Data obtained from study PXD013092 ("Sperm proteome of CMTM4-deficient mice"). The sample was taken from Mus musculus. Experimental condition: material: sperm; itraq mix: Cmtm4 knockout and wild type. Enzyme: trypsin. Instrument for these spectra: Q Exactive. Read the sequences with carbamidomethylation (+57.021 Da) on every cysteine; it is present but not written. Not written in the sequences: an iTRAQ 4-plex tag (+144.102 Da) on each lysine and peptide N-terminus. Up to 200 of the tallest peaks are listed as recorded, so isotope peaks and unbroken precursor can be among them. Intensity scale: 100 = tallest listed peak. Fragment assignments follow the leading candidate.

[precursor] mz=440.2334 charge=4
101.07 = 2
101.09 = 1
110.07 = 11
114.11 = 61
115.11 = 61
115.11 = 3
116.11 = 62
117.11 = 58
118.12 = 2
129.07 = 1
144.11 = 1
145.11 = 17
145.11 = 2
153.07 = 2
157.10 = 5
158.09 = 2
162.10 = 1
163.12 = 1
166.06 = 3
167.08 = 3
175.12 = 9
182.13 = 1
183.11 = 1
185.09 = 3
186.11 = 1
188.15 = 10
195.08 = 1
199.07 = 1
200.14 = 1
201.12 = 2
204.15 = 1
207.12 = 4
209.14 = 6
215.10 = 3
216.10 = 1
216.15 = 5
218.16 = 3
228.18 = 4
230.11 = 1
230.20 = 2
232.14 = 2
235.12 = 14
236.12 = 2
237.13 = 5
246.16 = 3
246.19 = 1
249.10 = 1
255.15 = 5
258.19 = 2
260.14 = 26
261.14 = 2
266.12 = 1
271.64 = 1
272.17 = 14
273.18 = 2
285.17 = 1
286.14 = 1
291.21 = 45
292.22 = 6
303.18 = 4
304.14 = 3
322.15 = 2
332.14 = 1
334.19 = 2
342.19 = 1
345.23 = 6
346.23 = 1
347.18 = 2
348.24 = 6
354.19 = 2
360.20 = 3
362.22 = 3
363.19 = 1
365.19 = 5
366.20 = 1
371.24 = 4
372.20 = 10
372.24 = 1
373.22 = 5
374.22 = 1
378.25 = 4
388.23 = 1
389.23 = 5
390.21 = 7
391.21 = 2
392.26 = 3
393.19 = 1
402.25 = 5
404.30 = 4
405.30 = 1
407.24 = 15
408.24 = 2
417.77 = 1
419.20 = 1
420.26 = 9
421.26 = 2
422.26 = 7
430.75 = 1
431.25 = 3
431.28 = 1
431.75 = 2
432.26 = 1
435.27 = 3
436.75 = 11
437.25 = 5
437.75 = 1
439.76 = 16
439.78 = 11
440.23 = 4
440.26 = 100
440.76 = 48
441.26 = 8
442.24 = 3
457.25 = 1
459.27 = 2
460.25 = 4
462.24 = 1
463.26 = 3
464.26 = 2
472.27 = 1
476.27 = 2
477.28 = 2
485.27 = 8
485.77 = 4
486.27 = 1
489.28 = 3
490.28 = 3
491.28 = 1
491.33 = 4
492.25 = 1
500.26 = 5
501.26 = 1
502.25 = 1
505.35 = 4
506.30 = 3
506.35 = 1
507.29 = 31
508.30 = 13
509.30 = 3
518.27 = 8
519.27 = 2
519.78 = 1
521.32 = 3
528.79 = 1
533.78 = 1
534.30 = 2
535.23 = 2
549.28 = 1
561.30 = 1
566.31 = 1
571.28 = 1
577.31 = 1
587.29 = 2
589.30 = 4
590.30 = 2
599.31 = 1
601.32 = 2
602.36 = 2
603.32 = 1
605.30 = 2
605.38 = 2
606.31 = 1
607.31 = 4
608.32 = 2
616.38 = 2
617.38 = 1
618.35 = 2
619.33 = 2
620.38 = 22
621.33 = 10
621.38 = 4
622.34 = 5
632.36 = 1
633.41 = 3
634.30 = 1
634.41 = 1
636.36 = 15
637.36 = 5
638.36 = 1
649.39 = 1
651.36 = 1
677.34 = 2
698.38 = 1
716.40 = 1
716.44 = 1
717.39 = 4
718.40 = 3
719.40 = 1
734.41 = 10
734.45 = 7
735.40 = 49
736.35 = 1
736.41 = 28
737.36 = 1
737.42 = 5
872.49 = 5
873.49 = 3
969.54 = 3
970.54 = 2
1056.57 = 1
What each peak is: tag reporter (116.11) | tag reporter (115.11) | tag reporter (114.11) | tag reporter (117.11) | tag ion (145.11) | y5 (636.36) | y2 (272.17) | y7²⁺ (436.75) | immonium H (110.07) | b3-H2O (372.20) | a1 (188.15) | y1 (175.12) | b4 (518.27) | y8²⁺ (485.27) | b3 (390.21) | y7 (872.49) | int(HVQ) (365.19) | b4-H2O (500.26) | y7²⁺ M+1 (437.25) | b1 (216.15) | y5 M+1 (637.36) | y2-NH3 (255.15) | y8²⁺ M+1 (485.77) | y3 (371.24) | b2 (303.18) | int(SPH-H2O) (304.14) | y8 (969.54) | y7 M+1 (873.49) | a4 (490.28) | tag reporter (115.11) | a3 (362.22) | y5-NH3 (619.33) | int(VQHV) (464.26) | b5-H2O (587.29) | int(PHV) (334.19) | immonium Q (101.07) | y8 M+1 (970.54) | b5 (605.30) | b3 M+1 (391.21) | y1-NH3 (158.09) | b4 M+1 (519.27) | tag reporter M+1 (118.12) | int(SPH) (322.15) | y2 M+1 (273.18) | int(PSPH) (419.20) | y9 (1056.57) | int(PHVQHV) (698.38) | y10²⁺ (577.31) | int(PHVQH) (599.31) | y7²⁺ M+2 (437.75) | y9²⁺ (528.79) | b2-H2O (285.17) | int(PHVQ) (462.24) | y9-H2O²⁺ (519.78) | y5 M+2 (638.36) | y8²⁺ M+2 (486.27) | int(HVQH) (502.25) | b4-H2O M+1 (501.26) | a4 M+1 (491.28) | int(HVQ) M+1 (366.20)
Candidate: ASSQSPSPHVQHVPR
Probability: 0.99
PTMs: only the fixed ones
Molecular formula: C72[13C]3H120N25[15N]O23
Calculated mass: 1756.9091 Da
Precursor error: -2.6 ppm
Explained intensity: 39%
Source protein: Alpha-N-acetylgalactosaminide alpha-2,6-sialyltransferase 2 (St6galnac2, C0J8I2)
Residues: 71-85
Measured neutral mass: 1756.904 Da